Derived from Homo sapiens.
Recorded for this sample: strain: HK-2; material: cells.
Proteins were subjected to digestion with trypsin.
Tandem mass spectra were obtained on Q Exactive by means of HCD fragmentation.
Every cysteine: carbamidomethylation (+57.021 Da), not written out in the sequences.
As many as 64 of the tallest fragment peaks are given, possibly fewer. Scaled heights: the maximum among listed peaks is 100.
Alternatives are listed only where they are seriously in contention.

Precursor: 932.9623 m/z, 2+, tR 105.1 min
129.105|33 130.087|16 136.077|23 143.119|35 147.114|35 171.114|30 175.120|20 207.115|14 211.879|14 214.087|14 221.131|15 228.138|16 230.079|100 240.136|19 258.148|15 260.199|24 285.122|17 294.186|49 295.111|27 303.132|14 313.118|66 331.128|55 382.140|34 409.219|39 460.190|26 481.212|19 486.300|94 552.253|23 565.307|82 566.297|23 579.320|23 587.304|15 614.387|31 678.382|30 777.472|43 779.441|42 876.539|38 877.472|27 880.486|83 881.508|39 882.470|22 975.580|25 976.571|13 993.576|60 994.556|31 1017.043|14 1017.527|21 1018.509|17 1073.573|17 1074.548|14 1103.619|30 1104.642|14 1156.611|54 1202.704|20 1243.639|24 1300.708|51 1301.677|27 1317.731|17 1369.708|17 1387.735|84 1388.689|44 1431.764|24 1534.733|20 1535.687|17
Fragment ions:
y1 +K	147.114
y2 +F	294.186
y3 +D	409.219
y5 +GV	565.307
y6 +I	678.382
y7 +T	779.441
y8 +T	880.486
y9 +I	993.576
y10 +Y	1156.611
y11 +S	1243.639
y12 +G	1300.708
y13 +S	1387.735
b2 +DN	230.079
b3 +T	331.128
y1-18	129.105
y1-17	130.087
y9-18	975.580
y13-18	1369.708
b3-18	313.118
b4-18	460.190
a3	303.132
IG-28 internal	143.119
IG internal	171.114
imm. Y	136.077
Matches:
#1 DNTFSGSYITTIGVDFK [0.99]
PTMs: none | Elemental formula: C84H125N19O29 | Theoretical neutral mass: 1863.8891 Da | Precursor error: +11.2 ppm | Bonds covered: 14 of 16 | Organism: Homo sapiens | Precursor neutral mass: 1863.910 Da | Order not fixed by the main ion series: D1-N2, G13-V14